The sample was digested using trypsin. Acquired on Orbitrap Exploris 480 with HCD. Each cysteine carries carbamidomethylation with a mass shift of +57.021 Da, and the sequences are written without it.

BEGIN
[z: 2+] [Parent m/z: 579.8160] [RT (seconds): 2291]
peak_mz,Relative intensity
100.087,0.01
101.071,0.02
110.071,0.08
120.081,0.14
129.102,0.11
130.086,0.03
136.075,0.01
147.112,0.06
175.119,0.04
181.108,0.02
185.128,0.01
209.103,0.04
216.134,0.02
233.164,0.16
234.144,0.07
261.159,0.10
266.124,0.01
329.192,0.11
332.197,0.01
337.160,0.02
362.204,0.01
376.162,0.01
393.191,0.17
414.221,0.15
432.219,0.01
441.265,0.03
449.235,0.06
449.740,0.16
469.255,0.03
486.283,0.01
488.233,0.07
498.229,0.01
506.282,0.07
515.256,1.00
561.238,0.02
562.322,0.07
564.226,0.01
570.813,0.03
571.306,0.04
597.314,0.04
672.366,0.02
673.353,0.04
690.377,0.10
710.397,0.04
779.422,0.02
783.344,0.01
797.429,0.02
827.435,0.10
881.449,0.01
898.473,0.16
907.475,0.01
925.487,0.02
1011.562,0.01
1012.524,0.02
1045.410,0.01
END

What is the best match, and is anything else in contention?
FLAHQISQSK (prob. 0.99)

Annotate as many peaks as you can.
449.740	y8++
898.473	y8+
233.164	a2+
414.221	y7++
120.081	immonium F
129.102	y1-H2O+
690.377	y6+
827.435	y7+
261.159	b2+
110.071	immonium H
562.322	y5+
506.282	y9++
234.144	y2+
147.112	y1+
449.235	y4+
597.314	b5+
571.306	prec-NH3++
209.103	internal-AH
710.397	b6+
673.353	y6-NH3+
130.086	y1-NH3+
570.813	prec-H2O++
469.255	b4+
797.429	b7+
1012.524	b9+
672.366	y6-H2O+
925.487	b8+
101.071	immonium Q
216.134	y2-H2O+
337.160	internal-AHQ
181.108	internal-AH-CO
779.422	b7-H2O+
332.197	b3+
881.449	y8-NH3+
907.475	b8-H2O+
266.124	internal-HQ
362.204	y3+
1011.562	y9+
185.128	internal-LA

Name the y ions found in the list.
y1, y2, y3, y4, y5, y6, y7, y8 and y9.

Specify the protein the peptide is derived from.
Transmembrane protein (BILFYP9_03316, A0A6N2WKW0, Bacteroides intestinalis), residues 111 to 120; number of other genes with the same peptide: 4.

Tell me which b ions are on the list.
b2, b3, b4, b5, b6, b7, b8 and b9.

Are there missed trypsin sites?
No missed cleavages.